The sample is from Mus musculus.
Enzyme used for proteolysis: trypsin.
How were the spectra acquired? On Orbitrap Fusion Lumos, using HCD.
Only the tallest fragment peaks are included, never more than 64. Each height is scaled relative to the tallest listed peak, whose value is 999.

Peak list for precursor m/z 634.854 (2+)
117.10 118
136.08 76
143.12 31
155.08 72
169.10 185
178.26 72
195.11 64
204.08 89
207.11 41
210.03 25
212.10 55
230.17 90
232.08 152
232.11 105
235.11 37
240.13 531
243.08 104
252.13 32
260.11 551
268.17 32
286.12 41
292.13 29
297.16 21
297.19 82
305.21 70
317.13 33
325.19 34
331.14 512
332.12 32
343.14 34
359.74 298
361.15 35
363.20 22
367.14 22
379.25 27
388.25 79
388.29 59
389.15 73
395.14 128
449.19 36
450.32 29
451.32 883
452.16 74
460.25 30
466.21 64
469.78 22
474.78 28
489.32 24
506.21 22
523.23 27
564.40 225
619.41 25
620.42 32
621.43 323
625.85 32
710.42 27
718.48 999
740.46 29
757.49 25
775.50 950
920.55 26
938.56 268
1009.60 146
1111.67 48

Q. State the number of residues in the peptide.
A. Residue count: 9.

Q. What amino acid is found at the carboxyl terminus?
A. Lysine (K).

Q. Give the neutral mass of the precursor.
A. Neutral mass: 1267.693 Da; formula: (m/z − 1.00728) × 2.

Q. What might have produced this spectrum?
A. VC(+57.02)AYGPGLK(+304.21)
Confidence in the match: confident
Not ruled out: nothing close

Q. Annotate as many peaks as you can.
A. imm Y = 136.08; internal GP = 155.08; internal C(+57.02)A-CO = 204.08; internal AY-CO = 207.11; internal GPG = 212.10; internal C(+57.02)A = 232.08; a2+ = 232.11; internal AY = 235.11; b2+ = 260.11; internal PGL = 268.17; internal AYG = 292.13; tag ion = 305.21; internal GPGL = 325.19; b3+ = 331.14; y4++ = 359.74; y5++ = 388.25; internal C(+57.02)AY = 395.14; y1+ = 451.32; internal C(+57.02)AYG = 452.16; y6++ = 469.78; y2+ = 564.40; y3+ = 621.43; prec-H2O++ = 625.85; y4+ = 718.48; y5+ = 775.50; y6+ = 938.56; y7+ = 1009.60

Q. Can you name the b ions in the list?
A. b2 and b3.

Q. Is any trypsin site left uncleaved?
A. No.

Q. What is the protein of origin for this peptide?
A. Filamin-C (Flnc, Q8VHX6), residues 1066 to 1074.

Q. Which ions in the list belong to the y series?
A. y1, y2, y3, y4, y5, y6 and y7.